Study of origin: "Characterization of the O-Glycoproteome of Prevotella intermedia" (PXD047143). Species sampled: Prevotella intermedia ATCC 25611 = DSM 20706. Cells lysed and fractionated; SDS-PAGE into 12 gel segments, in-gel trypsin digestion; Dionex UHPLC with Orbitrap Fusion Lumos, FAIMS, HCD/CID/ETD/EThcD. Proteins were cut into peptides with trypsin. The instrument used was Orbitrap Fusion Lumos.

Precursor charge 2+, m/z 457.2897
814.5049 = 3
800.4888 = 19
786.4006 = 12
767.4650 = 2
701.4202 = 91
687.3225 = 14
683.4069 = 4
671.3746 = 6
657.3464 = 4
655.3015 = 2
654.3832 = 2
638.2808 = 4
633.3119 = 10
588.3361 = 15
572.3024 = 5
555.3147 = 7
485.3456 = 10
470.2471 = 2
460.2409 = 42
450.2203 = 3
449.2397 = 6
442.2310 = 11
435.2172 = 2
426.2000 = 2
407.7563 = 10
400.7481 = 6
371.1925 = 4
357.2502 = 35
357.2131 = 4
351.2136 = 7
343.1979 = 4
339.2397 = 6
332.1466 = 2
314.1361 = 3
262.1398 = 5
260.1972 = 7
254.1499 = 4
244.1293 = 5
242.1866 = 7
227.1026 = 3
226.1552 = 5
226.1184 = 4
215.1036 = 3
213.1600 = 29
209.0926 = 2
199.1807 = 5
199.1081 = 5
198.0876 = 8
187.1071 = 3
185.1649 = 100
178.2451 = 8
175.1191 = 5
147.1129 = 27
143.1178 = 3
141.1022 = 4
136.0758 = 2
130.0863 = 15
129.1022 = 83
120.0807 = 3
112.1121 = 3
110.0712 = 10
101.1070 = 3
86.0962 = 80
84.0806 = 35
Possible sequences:
1) IVSEKPLK, confident
PTMs: none
Mass error: +0.5 ppm
Share of listed intensity explained: 70%
Bonds covered: 6 of 7
Peak annotations: {"84.0806": "imm(K-NH3)", "86.0962": "imm(L/I)", "101.1070": "imm(K)", "129.1022": "y1-H2O", "130.0863": "y1-NH3", "147.1129": "y1", "185.1649": "a2", "187.1071": "int VS", "213.1600": "b2", "226.1552": "int KP", "242.1866": "y2-H2O", "260.1972": "y2", "339.2397": "y3-H2O", "351.2136": "y6²⁺", "357.2502": "y3", "400.7481": "y7²⁺", "442.2310": "int SEKP", "485.3456": "y4", "654.3832": "b6", "683.4069": "y6-H2O", "701.4202": "y6", "767.4650": "b7", "800.4888": "y7"}